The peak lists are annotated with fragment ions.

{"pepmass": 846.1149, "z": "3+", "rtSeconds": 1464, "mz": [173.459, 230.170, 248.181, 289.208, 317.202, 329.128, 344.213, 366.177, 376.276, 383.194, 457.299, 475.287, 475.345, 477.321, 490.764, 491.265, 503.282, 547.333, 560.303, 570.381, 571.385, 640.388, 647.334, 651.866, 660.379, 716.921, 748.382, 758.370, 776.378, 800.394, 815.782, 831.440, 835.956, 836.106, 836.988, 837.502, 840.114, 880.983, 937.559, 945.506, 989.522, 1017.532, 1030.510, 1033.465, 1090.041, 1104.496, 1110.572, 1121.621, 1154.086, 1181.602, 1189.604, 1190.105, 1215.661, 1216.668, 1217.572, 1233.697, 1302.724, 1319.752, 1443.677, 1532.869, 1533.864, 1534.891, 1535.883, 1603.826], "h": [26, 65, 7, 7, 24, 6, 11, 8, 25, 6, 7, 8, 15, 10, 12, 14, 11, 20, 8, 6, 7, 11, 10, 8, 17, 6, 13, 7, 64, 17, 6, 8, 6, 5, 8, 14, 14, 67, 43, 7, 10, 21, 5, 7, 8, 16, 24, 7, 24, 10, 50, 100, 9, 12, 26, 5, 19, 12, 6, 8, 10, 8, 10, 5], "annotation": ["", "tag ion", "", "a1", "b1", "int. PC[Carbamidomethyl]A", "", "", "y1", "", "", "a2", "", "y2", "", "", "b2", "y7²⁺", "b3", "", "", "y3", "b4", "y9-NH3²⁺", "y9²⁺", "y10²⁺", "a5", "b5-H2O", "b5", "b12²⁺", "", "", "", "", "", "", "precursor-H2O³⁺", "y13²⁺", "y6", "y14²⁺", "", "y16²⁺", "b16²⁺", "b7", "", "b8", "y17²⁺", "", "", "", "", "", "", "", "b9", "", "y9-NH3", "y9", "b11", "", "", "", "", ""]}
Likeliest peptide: [TMT6plex]-SWGSEPC[Carbamidomethyl]ALPERPSLYTK[TMT6plex], 99%
Calculated monoisotopic mass: 2535.3197 Da; Precursor error: +1.2 ppm; Cleavages seen: 13 of 17; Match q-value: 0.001; Organism: Homo sapiens; Cleavage: one end was not made by the enzyme

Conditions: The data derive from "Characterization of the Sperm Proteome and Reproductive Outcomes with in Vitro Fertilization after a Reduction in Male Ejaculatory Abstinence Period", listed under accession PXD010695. The sample analysed here came from Homo sapiens. Cleavage enzyme: trypsin. These are HCD spectra acquired on Orbitrap Fusion.